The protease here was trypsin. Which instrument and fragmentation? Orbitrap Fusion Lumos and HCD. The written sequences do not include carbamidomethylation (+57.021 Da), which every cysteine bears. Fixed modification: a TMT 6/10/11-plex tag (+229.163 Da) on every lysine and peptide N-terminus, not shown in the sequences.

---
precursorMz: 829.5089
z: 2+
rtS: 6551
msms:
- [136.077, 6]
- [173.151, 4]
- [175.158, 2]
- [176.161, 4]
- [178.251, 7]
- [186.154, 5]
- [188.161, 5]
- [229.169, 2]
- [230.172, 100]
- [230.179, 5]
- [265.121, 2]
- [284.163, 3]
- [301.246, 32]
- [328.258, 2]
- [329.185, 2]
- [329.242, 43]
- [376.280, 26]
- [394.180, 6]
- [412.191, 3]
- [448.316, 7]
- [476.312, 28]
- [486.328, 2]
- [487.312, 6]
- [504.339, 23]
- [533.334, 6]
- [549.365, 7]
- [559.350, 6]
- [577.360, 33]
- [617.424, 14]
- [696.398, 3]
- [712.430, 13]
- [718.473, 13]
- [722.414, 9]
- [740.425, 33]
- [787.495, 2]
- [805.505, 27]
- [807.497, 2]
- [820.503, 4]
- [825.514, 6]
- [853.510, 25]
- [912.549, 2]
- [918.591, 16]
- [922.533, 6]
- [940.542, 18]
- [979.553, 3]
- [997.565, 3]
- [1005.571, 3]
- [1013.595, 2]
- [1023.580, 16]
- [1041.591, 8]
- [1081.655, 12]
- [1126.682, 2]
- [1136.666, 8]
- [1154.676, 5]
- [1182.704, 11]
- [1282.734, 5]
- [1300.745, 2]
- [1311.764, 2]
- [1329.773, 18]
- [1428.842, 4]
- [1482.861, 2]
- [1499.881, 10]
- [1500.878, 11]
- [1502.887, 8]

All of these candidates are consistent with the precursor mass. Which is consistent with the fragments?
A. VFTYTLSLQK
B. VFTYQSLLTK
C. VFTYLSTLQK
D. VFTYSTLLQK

C (VFTYLSTLQK). Tally of matched b and y ions: 14 for A, 10 for B, 18 for C and 14 for D.

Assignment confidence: very strong
Peak annotations: 136.077 -> Imm-Y; 230.172 -> whole tag; 265.121 -> internal-TY; 301.246 -> a1+; 329.242 -> b1+; 376.280 -> y1+; 394.180 -> internal-FTY-H2O; 412.191 -> internal-FTY; 448.316 -> a2+; 476.312 -> b2+; 486.328 -> y2-H2O+; 487.312 -> y2-NH3+; 504.339 -> y2+; 549.365 -> a3+; 559.350 -> b3-H2O+; 577.360 -> b3+; 617.424 -> y3+; 712.430 -> a4+; 718.473 -> y4+; 722.414 -> b4-H2O+; 740.425 -> b4+; 787.495 -> y5-H2O+; 805.505 -> y5+; 820.503 -> precursor-H2O++; 825.514 -> a5+; 853.510 -> b5+; 912.549 -> a6+; 918.591 -> y6+; 922.533 -> b6-H2O+; 940.542 -> b6+; 1013.595 -> a7+; 1023.580 -> b7-H2O+; 1041.591 -> b7+; 1081.655 -> y7+; 1126.682 -> a8+; 1136.666 -> b8-H2O+; 1154.676 -> b8+; 1182.704 -> y8+; 1282.734 -> b9+; 1311.764 -> y9-H2O+; 1329.773 -> y9+